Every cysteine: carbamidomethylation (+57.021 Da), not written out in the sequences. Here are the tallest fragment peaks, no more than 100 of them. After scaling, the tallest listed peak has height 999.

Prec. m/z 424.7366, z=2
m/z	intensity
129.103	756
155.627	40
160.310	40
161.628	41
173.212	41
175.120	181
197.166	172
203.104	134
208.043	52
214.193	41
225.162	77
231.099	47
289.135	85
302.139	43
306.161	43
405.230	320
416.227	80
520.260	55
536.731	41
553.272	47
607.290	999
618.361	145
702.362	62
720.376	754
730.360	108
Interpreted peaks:
  175.12 y1 +R
  306.16 y2 +M
  405.23 y3 +V
  520.26 y4 +D
  607.29 y5 +S
  720.38 y6 +L
  289.14 y2-NH3
  702.36 y6-H2O
  225.16 b2-NH3
  214.19 a2
  416.23 parent-NH3++
  302.14 internal SDV
Likeliest peptide: KLSDVMR (confident)
Modified residues: none | Intensity explained: 62% | Backbone bonds with an ion: 6 of 6 | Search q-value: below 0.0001 | From protein: Ribosomal protein L15 (LOC113505787, A0A7E5WU94) | Residues: 14-20 | Precursor neutral mass: 847.459 Da | Order not fixed by the main ion series: none

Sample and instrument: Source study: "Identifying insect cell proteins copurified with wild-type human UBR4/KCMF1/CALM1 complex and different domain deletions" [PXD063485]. Sampled organism(s): Trichoplusia ni. Digest: trypsin. Instrument: Orbitrap Exploris 480 (fragmentation by HCD).